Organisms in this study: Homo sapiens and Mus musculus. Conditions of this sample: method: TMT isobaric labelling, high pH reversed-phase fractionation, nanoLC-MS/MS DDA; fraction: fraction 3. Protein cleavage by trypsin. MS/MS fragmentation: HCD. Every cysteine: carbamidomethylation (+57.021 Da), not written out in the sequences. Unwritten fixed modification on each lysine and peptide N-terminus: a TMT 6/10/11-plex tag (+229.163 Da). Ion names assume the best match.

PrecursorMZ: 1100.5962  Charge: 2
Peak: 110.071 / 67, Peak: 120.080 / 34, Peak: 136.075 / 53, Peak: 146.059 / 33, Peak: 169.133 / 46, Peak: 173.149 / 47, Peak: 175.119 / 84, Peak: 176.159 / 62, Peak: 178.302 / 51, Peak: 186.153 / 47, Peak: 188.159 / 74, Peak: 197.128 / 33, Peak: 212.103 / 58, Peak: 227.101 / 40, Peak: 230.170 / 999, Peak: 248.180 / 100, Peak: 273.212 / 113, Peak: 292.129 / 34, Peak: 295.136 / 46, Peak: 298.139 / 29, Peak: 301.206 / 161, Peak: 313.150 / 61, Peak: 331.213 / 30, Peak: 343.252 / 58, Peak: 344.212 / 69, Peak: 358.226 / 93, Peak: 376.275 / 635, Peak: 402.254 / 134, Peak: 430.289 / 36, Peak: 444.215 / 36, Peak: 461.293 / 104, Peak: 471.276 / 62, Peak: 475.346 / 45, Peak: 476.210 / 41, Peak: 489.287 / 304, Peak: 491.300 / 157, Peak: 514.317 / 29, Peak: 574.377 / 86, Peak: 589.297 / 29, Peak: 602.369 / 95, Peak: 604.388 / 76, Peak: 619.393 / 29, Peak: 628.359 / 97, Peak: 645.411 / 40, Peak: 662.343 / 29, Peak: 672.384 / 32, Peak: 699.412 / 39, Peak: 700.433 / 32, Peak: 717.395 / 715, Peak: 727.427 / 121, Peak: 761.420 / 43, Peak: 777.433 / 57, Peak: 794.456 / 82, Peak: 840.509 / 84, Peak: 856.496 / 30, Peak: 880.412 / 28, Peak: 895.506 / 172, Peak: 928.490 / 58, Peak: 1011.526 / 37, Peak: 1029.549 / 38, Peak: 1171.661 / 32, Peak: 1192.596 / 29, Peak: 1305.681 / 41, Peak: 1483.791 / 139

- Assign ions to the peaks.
  Y immonium: 136.08
int. PN: 212.10
intact tag: 230.17
a1: 273.21
int. TW[Trp->Kynurenin]: 292.13
b1: 301.21
int. PNT: 313.15
y1: 376.28
b2: 402.25
a3: 461.29
b3-H2O: 471.28
int. PNTY: 476.21
b3: 489.29
y2: 491.30
a4: 574.38
int. PNTYI: 589.30
b4: 602.37
y3: 604.39
b5: 717.40
y4-NH3: 777.43
y4: 794.46
y5: 895.51
b7: 928.49
b8-H2O: 1011.53
b8: 1029.55
y7: 1171.66
b9: 1192.60
b10: 1305.68
y10: 1483.79

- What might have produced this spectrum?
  {"ATSIDPNTYITW[Trp->Kynurenin]IDK": "90%"}

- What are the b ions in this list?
  b1, b2, b3, b4, b5, b7, b8, b9 and b10.

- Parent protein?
  Cytoplasmic dynein 1 heavy chain 1 (DYNC1H1, Q14204, Homo sapiens), residues 1730 to 1744 (other genes whose proteins hold it: 1).